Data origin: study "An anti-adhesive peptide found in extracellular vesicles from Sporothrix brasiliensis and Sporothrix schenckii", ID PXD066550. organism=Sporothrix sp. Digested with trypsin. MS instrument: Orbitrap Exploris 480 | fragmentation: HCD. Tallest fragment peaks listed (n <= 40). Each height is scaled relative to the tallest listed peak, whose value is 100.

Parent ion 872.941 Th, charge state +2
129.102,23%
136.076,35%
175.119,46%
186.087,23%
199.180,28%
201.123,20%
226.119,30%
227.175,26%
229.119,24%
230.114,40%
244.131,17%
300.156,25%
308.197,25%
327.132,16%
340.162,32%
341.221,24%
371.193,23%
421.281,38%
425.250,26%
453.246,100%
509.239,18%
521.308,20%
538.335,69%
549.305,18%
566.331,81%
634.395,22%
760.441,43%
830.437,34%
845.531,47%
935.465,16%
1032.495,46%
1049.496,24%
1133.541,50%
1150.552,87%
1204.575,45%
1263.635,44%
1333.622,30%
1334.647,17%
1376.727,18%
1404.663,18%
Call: LLNAEATSDGIQLEDR
ID confidence: 0.99
Other candidates: none
Mods: none
Bonds covered: 8 of 15
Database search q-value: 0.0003
Observed mass: 1743.867 Da
Marked peaks: y1 175.12 | a2 199.18 | b2 227.18 | b3 341.22 | int QLE 371.19 | y7 830.44 | y9 1032.50 | y10 1133.54 | y11 1204.58 | y12 1333.62 | y13 1404.66